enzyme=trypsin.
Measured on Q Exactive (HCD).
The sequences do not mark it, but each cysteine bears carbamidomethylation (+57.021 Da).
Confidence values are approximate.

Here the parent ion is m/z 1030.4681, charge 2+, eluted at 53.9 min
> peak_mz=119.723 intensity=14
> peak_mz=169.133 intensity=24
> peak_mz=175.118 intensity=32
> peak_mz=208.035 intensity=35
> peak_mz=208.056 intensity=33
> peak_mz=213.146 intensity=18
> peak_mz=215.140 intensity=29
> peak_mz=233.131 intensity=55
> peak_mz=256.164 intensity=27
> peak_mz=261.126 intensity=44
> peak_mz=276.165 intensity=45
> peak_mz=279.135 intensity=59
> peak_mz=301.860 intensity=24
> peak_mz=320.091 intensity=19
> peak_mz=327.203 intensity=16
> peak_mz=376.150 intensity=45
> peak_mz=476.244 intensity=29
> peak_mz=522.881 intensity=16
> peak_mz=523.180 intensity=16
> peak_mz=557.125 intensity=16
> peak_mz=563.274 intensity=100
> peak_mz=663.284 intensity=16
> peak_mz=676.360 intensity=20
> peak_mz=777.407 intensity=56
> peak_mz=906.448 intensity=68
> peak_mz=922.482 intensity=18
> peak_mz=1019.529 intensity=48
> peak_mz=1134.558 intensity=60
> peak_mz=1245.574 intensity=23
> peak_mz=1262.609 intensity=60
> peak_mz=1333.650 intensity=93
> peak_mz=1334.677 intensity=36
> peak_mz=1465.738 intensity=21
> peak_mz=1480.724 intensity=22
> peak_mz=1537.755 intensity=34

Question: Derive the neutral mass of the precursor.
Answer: Applying (m/z − 1.00728) × 2 yields 2058.922 Da.

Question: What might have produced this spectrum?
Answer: M[+15.9949]LDM[+15.9949]GFAQDIETISAETR
Probability correct: 99%

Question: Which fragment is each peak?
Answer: y5+ (563.274) | y12+ (1333.650) | y8+ (906.448) | y11+ (1262.609) | y10+ (1134.558) | y7+ (777.407) | a2+ (233.131) | y9+ (1019.529) | y2+ (276.165) | b3+ (376.150) | b2+ (261.126) | y14+ (1537.755) | y1+ (175.118) | internal TI (215.140) | y4+ (476.244) | y11-NH3+ (1245.574) | y13+ (1480.724) | y6+ (676.360) | internal DM[+15.9949]G (320.091) | b4+ (523.180)